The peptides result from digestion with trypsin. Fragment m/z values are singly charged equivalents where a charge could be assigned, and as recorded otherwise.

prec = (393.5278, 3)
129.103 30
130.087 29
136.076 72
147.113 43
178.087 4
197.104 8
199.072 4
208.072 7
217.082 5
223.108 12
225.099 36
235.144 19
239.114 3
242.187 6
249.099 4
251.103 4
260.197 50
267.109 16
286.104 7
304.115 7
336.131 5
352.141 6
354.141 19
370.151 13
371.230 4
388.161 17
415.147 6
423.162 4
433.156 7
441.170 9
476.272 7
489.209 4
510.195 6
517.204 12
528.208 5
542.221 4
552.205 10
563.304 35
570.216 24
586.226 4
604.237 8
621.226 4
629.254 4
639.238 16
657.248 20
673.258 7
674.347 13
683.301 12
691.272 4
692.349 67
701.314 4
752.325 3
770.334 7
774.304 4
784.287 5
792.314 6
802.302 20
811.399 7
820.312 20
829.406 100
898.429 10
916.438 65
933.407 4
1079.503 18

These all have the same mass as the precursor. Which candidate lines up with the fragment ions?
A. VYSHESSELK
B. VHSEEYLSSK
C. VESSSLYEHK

(A)

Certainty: 0.99
Matched peaks: y7 (829.406), immonium Y (136.076), y6 (692.349), y8 (916.438), y2 (260.197), y1 (147.113), internal-SH (225.099), y5 (563.304), y1-18 (129.103), y1-17 (130.087), internal-SHE (354.141), a2 (235.144), y9 (1079.503), internal-YSH (388.161), internal-HE (267.109), internal-YSH-18 (370.151), internal-YS-28 (223.108), internal-YSHE (517.204), y8-18 (898.429), internal-SHES (441.170), internal-SH-28 (197.104), y4 (476.272), internal-ESS-18 (286.104), internal-ESSE (433.156), y7-18 (811.399), internal-ESS (304.115), y2-18 (242.187), internal-ES (217.082), internal-SHE-18 (336.131), internal-YS (251.103), y3-18 (371.230), internal-ES-18 (199.072), internal-HE-18 (249.099), internal-HE-28 (239.114)